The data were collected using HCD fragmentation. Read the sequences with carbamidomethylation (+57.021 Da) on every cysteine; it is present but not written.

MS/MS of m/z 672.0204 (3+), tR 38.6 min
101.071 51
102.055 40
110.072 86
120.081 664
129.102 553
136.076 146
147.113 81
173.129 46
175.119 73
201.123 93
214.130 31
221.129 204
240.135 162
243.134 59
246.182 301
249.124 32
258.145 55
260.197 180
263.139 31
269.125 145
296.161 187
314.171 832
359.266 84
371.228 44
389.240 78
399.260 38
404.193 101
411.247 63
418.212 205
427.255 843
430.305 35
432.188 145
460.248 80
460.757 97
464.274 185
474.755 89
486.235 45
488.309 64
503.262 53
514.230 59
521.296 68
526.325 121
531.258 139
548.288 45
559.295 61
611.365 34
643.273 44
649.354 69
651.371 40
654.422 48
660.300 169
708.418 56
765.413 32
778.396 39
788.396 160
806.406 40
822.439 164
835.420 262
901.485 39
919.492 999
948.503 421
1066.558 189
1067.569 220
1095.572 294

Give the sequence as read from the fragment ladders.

Precursor neutral mass is 2013.039 Da (m/z 672.0204, charge state 3+).

y series, read from the C-terminus, starting from water plus a proton (19.018):
y2 260.197: +241.179 = possibly K + L/I (order not shown)
y3 389.240: +129.043 = E
y4 488.309: +99.069 = V
y5 651.371: +163.062 = Y
y6 765.413: +114.042 = N
y7 822.439: +57.026 = G
y8 919.492: +97.053 = P
y9 1066.558: +147.066 = F
Remaining mass between the last y ion and MH+: 947.49 = an unread stretch

b-ion ladder, read starting at the N-terminus, from a single proton (1.007):
b2 214.130: +213.123 = possibly G + R, or N + V (order not shown)
b4 464.274: +250.144 = possibly H + L/I (order not shown)
b5 521.296: +57.022 = G
b6 649.354: +128.058 = Q
b7 778.396: +129.042 = E
b8 835.420: +57.024 = G
b9 948.503: +113.083 = L/I
b10 1095.572: +147.069 = F

Reading, N- to C-terminus: [213.123][250.144]GQEGLFPGNYVE[241.179] (unresolved stretches are given as masses). I and L are not distinguished.

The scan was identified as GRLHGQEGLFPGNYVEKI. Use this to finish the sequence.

GR weighs 213.123, for the gap of 213.123.
LH weighs 250.143, for the gap of 250.144.
KI weighs 241.179, for the gap of 241.179.
The whole peptide comes to 2013.043 Da, against 2013.039 measured.

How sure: 99%
Marked peaks:
260.197  y_2
389.240  y_3
488.309  y_4
651.371  y_5
765.413  y_6
822.439  y_7
919.492  y_8
460.248  y_8²⁺
1066.558  y_9
214.130  b_2
464.274  b_4
521.296  b_5
649.354  b_6
778.396  b_7
835.420  b_8
418.212  b_8²⁺
948.503  b_9
474.755  b_9²⁺
1095.572  b_10
548.288  b_10²⁺
371.228  y_3-H2O
901.485  y_8-H2O
1067.569  a_10
240.135  int(EK-H2O)
258.145  int(EK)
263.139  int(YV)
269.125  int(PGN)
432.188  int(PGNY)
531.258  int(PGNYV)
660.300  int(PGNYVE)
101.071  Q immonium
102.055  E immonium
110.072  H immonium
120.081  F immonium
136.076  Y immonium